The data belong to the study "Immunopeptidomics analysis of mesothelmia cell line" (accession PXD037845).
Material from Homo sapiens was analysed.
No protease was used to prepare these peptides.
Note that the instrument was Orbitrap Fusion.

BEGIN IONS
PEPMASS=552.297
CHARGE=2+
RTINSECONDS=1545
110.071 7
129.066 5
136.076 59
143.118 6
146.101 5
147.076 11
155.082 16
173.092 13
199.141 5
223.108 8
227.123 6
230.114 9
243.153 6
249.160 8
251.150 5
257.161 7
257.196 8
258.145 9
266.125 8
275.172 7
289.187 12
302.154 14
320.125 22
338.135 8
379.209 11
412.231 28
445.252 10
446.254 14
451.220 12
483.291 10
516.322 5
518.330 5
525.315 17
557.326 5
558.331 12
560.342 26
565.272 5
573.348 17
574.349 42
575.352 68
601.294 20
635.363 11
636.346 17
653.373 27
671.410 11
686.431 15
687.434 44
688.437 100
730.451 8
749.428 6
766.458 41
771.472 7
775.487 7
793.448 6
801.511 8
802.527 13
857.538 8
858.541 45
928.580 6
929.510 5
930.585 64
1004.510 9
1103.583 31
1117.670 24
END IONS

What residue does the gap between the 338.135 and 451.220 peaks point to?
Observed difference: 113.085. Matching residue: leucine or isoleucine (L/I). Residue mass: 113.084.

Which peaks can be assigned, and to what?
110.071 = Imm-H; 136.076 = Imm-Y; 147.076 = a2; 257.161 = y2-H2O; 258.145 = y2-NH3; 275.172 = y2; 320.125 = b3-H2O; 338.135 = b3; 379.209 = internal-QIH; 412.231 = y3; 451.220 = b4; 525.315 = y4; 636.346 = y5-NH3; 653.373 = y5; 749.428 = y6-NH3; 766.458 = y6; 1103.583 = precursor

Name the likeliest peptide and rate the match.
* SSYLQIHQK (confidence 0.99)

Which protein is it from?
Zinc finger protein 226 (ZNF226, Q9NYT6), residues 543 to 551.